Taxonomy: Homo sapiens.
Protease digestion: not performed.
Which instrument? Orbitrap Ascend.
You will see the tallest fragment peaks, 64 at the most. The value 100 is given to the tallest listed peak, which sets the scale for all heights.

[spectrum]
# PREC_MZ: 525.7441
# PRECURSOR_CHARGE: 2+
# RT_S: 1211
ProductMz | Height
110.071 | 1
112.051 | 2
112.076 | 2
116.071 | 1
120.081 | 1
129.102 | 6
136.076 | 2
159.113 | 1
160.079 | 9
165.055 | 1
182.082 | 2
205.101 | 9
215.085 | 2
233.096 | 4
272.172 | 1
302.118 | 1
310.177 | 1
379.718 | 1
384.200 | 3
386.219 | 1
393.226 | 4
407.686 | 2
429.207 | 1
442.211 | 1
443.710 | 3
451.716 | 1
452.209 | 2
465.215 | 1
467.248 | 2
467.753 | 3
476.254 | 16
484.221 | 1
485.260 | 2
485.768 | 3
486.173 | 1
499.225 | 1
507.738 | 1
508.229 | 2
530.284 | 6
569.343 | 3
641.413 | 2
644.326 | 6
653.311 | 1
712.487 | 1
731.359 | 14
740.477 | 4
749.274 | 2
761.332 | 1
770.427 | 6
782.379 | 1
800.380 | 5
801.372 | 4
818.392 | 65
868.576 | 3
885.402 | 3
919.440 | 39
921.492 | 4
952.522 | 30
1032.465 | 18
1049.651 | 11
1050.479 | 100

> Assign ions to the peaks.
393.226 y3, 530.284 y4, 644.326 y5, 731.359 y6, 818.392 y7, 919.440 y8, 233.096 b2, 407.686 b7++, 885.402 b8, 800.380 y7-H2O, 801.372 y7-NH3, 215.085 b2-H2O, 302.118 b3-H2O, 205.101 a2, 1050.479 parent, 110.071 imm(H), 120.081 imm(F)

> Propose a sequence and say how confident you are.
1. MTSSNHRAF (almost certain)

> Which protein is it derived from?
Zinc finger and BTB domain-containing protein 38 (ZBTB38, Q8NAP3), residues 736 to 744.